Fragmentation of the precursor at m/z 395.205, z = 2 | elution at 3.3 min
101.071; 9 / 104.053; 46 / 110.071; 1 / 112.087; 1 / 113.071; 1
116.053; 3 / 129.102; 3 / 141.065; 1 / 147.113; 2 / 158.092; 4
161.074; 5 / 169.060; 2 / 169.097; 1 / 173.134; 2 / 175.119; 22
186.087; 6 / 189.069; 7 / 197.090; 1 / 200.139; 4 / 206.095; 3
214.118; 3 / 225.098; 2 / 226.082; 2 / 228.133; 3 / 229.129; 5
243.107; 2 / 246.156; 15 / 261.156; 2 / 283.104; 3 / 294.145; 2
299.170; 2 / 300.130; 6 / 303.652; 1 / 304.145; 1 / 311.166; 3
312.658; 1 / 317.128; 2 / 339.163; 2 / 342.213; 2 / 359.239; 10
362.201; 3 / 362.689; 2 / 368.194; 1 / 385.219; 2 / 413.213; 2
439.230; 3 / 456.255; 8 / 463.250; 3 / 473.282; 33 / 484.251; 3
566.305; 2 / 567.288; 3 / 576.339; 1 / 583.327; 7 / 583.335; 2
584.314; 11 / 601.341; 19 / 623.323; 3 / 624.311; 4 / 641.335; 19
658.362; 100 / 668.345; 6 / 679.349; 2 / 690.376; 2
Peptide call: MGQNLAR
How sure: 99%
Mods: none; Formula: C31H56N12O10S; Matched intensity: 79%; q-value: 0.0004; Residues whose order the peaks leave open: none
Assigned peaks:
101.071; 9 imm Q / 104.053; 46 imm M / 110.071; 1 ? / 112.087; 1 imm R-NH3 / 113.071; 1 ?
116.053; 3 ? / 129.102; 3 ? / 141.065; 1 ? / 147.113; 2 ? / 158.092; 4 y1-NH3
161.074; 5 a2 / 169.060; 2 ? / 169.097; 1 ? / 173.134; 2 ? / 175.119; 22 y1
186.087; 6 int GQ / 189.069; 7 b2 / 197.090; 1 ? / 200.139; 4 int NL-CO / 206.095; 3 ?
214.118; 3 ? / 225.098; 2 ? / 226.082; 2 ? / 228.133; 3 int NL / 229.129; 5 y2-NH3
243.107; 2 int QN / 246.156; 15 y2 / 261.156; 2 ? / 283.104; 3 ? / 294.145; 2 ?
299.170; 2 int NLA / 300.130; 6 int GQN / 303.652; 1 ? / 304.145; 1 ? / 311.166; 3 ?
312.658; 1 ? / 317.128; 2 b3 / 339.163; 2 ? / 342.213; 2 y3-NH3 / 359.239; 10 y3
362.201; 3 ? / 362.689; 2 ? / 368.194; 1 ? / 385.219; 2 ? / 413.213; 2 int GQNL
439.230; 3 ? / 456.255; 8 y4-NH3 / 463.250; 3 ? / 473.282; 33 y4 / 484.251; 3 ?
566.305; 2 ? / 567.288; 3 ? / 576.339; 1 ? / 583.327; 7 ? / 583.335; 2 ?
584.314; 11 y5-NH3 / 601.341; 19 y5 / 623.323; 3 ? / 624.311; 4 ? / 641.335; 19 y6-NH3
658.362; 100 y6 / 668.345; 6 ? / 679.349; 2 ? / 690.376; 2 ?

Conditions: Sample conditions: material: cells. The proteins had been digested by trypsin. Data acquired on Orbitrap Fusion Lumos.